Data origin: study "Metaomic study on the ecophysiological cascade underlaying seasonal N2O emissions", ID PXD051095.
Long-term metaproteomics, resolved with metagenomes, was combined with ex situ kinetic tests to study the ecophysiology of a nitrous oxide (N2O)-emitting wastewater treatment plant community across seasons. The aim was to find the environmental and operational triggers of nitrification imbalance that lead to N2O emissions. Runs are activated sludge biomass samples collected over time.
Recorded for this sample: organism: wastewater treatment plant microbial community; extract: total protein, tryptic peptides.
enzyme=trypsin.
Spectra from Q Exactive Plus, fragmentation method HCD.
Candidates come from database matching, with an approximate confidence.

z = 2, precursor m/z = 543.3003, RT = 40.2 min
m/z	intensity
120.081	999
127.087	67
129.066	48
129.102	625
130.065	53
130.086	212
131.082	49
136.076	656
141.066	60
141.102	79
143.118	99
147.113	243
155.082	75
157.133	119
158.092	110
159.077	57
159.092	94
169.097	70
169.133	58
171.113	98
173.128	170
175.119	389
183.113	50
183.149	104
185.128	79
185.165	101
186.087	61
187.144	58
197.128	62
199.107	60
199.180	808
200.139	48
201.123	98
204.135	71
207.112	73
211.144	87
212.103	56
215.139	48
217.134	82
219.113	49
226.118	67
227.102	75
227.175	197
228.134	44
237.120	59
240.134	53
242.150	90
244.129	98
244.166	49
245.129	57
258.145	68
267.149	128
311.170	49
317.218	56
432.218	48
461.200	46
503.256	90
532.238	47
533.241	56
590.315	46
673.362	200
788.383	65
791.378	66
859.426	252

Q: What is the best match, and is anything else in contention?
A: LIADGLAAGER 0.99

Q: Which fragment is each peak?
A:
| m/z | ion |
|---|---|
| 158.092 | y_1-NH3 |
| 175.119 | y_1 |
| 199.180 | a_2 |
| 227.175 | b_2 |
| 242.150 | internal GLA |
| 432.218 | y_4 |
| 503.256 | y_5 |
| 673.362 | y_7 |
| 788.383 | y_8 |
| 859.426 | y_9 |

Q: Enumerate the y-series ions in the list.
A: y1, y4, y5, y7, y8 and y9.

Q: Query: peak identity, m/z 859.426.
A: The peak at m/z 859.426 is assigned to y_9, which represents the last 9 residues (ADGLAAGER), charge 1+.